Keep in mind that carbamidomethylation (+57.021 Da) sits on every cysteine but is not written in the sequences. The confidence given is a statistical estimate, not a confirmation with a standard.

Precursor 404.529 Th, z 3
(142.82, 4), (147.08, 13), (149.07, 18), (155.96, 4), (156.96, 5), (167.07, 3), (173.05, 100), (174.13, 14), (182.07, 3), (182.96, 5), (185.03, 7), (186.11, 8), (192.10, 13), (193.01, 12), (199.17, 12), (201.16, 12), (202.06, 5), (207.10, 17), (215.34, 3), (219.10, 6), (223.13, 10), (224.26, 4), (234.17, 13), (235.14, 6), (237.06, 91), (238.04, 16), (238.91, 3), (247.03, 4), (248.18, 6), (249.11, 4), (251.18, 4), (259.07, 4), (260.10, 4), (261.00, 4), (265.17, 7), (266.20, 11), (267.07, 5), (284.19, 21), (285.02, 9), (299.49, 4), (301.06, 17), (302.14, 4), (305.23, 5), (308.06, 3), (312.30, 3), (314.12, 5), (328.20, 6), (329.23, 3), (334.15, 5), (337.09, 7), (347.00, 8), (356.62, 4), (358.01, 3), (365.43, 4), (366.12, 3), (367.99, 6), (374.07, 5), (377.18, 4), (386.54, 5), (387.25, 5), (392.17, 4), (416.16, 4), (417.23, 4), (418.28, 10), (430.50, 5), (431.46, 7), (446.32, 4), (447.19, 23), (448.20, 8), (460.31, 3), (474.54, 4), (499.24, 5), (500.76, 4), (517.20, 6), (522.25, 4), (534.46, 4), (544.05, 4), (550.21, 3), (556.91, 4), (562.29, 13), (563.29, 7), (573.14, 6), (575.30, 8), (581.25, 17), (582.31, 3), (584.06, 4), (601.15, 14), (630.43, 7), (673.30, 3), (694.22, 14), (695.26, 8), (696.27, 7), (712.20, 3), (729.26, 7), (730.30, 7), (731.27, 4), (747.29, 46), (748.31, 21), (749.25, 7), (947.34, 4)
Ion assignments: 147.08 y_1; 284.19 y_2; 447.19 y_3; 562.29 y_4; 747.29 y_6; 947.34 y_8; 265.17 b_2; 522.25 b_5; 266.20 y_2-H2O; 247.03 b_2-H2O; 334.15 b_3-H2O; 237.06 a_2; 448.20 y_3+i; 748.31 y_6+i
Best candidate: TYSLGQDYHK
Match probability: 0.99
Alternative assignments: none in contention
Modified residues: none
Molecular formula: C54H78N14O18
Backbone bonds with an ion: 7 of 9
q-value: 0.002
Organism: Filifactor alocis
Order taken from the database: T1-Y2, S3-L4

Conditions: The specimen is from Filifactor alocis. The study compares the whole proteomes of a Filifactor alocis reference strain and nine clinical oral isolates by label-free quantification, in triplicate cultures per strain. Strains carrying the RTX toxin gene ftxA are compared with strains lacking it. Experimental condition: material: cells; medium: fastidious anaerobe agar; time: 3 days; extract: tryptic digest (PreOmics iST). The peptides come from proteins digested with trypsin. These are HCD spectra acquired on Orbitrap Fusion. Low-resolution MS/MS; allow 0.5 m/z on fragment masses.